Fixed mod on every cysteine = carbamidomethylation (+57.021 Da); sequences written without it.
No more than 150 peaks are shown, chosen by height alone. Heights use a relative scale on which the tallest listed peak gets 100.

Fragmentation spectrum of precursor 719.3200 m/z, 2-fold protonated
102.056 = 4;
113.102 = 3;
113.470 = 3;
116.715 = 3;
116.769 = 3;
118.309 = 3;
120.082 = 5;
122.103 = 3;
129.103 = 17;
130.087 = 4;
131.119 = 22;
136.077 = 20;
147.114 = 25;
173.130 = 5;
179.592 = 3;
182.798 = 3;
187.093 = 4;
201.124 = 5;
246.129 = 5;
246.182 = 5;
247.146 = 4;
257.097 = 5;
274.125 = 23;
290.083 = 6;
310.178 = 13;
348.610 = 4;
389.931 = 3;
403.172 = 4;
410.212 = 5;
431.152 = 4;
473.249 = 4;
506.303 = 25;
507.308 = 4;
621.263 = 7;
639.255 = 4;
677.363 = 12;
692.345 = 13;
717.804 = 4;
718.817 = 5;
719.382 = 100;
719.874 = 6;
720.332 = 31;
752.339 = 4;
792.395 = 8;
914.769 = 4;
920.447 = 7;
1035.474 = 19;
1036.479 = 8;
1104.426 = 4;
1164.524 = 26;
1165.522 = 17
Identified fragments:
y1 +K: 147.114
y2 +V: 246.182
y4 +PY: 506.303
y6 +GN: 677.363
y7 +N(+0.98): 792.395
y8 +Q: 920.447
y9 +D: 1035.474
y10 +E: 1164.524
b2 +LC: 274.125
b3 +E: 403.172
y1-18: 129.103
y1-17: 130.087
a2: 246.129
CE internal: 290.083
imm E: 102.056
imm Y: 136.077
y4 M+1: 507.308
y9 M+1: 1036.479
y10 M+1: 1165.522
Proposed peptide: LCEDQN(+0.98)GNPYVK - 0.98
PTMs: deamidation on N6; Mass error: +0.9 ppm; Protein: Kinesin-like protein KIF20A (KIF20A, O95235); Measured neutral mass: 1436.625 Da; Order not shown by the fragments: L1-C2, G7-N8, P9-Y10

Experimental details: Organism: Homo sapiens. Sample details: material: cell line. Proteins were subjected to digestion with trypsin. Fragmentation: HCD.